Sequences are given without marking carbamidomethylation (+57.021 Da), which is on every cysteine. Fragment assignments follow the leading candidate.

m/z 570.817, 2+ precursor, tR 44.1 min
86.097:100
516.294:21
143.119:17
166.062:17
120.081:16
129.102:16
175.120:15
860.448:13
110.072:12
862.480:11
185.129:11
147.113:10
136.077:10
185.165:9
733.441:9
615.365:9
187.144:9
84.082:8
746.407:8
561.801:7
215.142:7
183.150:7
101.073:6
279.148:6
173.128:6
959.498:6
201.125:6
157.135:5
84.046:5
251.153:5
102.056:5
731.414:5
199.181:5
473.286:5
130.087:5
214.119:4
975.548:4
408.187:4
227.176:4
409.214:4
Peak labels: 175.12 = y1, 473.29 = y4, 733.44 = y6, 862.48 = y7, 166.06 = b1, 279.15 = b2, 408.19 = b3, 251.15 = a2, 561.80 = p-H2O(2+), 84.05 = imm. E-H2O, 86.10 = imm. L/I, 101.07 = imm. Q, 102.06 = imm. E, 110.07 = imm. H, 120.08 = imm. F
Peptide: [+27.9949]-HLEFLGQLR, probability 90%
PTMs: formylation on the N-terminus; Elemental formula: C52H81N15O14; Calculated mass: 1139.6087 Da; Share of listed intensity explained: 52%; Bonds covered: 5 of 8

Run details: The sample is from Homo sapiens. The digesting enzyme was trypsin. Acquisition details: instrument Q Exactive HF, fragmentation HCD.